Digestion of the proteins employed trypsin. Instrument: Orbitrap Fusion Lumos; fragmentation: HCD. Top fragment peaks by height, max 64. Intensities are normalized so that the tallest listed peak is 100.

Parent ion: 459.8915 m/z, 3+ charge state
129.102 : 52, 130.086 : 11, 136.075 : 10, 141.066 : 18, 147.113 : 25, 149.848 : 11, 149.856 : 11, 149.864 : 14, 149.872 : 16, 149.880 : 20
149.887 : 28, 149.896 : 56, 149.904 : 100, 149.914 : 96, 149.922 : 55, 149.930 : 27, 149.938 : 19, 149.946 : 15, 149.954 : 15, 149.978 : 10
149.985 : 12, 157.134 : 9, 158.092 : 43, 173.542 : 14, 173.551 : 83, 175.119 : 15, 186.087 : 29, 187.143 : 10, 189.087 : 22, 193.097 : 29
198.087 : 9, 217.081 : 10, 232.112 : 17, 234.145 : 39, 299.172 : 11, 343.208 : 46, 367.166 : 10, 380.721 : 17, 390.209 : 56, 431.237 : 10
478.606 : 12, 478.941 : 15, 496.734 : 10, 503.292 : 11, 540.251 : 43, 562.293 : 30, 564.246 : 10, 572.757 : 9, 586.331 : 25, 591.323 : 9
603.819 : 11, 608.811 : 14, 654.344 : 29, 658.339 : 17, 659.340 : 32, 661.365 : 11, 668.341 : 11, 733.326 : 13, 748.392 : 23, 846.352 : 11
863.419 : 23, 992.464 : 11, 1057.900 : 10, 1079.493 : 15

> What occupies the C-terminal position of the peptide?
K, that is, lysine.

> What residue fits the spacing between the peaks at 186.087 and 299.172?
Spacing 113.085 -> leucine or isoleucine (L/I), residue mass 113.084.

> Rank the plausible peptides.
NALSEDSVGRDSK
Est. probability: 0.99

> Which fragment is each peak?
147.113 = y(1)+; 234.145 = y(2)+; 562.293 = y(5)+; 661.365 = y(6)+; 748.392 = y(7)+; 863.419 = y(8)+; 992.464 = y(9)+; 496.734 = y(9)++; 1079.493 = y(10)+; 540.251 = y(10)++; 186.087 = b(2)+; 299.172 = b(3)+; 129.102 = y(1)-H2O+; 130.086 = y(1)-NH3+; 564.246 = b(11)-NH3++; 158.092 = a(2)+

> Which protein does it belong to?
C5a anaphylatoxin chemotactic receptor 1 (C5ar1, P30993), residues 322 to 334.

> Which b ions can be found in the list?
b2 and b3.

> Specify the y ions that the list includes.
y1, y2, y5, y6, y7, y8, y9 and y10.